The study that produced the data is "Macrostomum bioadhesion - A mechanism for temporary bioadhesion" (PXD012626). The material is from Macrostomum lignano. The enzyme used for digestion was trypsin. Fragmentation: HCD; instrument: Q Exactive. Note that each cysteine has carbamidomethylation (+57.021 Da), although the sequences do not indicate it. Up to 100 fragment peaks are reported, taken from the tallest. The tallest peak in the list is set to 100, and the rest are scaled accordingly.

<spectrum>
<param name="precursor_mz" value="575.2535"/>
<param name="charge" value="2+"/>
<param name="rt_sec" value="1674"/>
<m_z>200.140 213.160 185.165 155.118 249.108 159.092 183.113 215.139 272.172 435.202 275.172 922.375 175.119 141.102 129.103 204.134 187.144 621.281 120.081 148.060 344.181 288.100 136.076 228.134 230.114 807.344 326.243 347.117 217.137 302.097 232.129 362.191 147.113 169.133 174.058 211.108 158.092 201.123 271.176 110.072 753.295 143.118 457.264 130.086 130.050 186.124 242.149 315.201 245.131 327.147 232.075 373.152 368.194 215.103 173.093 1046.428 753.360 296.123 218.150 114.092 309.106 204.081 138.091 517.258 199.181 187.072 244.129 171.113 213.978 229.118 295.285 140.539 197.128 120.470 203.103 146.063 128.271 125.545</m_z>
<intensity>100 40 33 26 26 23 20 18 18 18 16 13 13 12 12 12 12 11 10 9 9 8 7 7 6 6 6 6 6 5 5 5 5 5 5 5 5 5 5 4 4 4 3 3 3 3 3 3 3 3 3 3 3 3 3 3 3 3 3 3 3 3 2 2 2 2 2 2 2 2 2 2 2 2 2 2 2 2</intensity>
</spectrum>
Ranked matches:
1. NIDGEWCAGK (99%)
Elemental formula: C48H72N14O17S | Precursor mass error: +0.3 ppm | Specificity: one end was not made by the enzyme | Order not shown by the fragments: N1-I2, G4-E5
Assignments:
- 129.103: y1-H2O
- 130.086: y1-NH3
- 147.113: y1
- 159.092: imm W
- 186.124: y2-H2O
- 200.140: a2
- 204.134: y2
- 211.108: b2-NH3
- 228.134: b2
- 275.172: y3
- 302.097: int DGE
- 373.152: int GEW
- 435.202: y4
- 621.281: y5
- 807.344: y7
- 922.375: y8